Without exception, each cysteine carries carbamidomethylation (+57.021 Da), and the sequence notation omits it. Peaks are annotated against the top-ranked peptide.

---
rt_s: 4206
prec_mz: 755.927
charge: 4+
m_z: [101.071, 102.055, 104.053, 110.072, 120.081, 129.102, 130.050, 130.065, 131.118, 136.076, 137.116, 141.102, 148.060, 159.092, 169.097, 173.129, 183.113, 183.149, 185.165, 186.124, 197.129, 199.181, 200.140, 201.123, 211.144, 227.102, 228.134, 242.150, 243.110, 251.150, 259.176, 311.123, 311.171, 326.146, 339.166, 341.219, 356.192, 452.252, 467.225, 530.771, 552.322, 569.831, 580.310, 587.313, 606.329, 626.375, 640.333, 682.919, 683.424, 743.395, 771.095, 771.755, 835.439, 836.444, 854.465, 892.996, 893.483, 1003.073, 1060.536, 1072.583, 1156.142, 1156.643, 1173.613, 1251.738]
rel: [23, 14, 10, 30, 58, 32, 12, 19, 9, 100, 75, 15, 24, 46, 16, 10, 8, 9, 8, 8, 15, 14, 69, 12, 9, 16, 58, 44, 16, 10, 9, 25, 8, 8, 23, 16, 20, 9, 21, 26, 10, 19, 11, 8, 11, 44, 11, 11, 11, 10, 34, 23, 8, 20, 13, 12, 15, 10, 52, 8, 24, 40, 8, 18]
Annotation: a2 (101.071), E immonium (102.055), M immonium (104.053), b3 (242.150), b5-NH3 (467.225), y10^2 (530.771), b6-NH3 (580.310), y11^2 (587.313), y6 (606.329), y24^3 (771.095), y10 (1060.536), y24^2 (1156.142), y24^2 isotope (1156.643), y11 (1173.613)
Best match: GALQNIIPASTGAAKAVGKVIPELN[Deamidated]GKLTGM
Probability: 60%
Close rivals: n/a
Neutral mass: 3019.679 Da

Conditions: The sample was obtained from Homo sapiens. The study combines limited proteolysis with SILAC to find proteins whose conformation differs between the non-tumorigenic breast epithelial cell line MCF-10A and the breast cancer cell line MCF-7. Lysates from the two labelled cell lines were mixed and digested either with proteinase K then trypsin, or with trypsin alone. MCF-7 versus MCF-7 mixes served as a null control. Experimental condition: strain: MCF-7; material: cell lysate; method: SILAC, Q Exactive; silac pair: MCF-7 vs MCF-7 control. The method of fragmentation was HCD.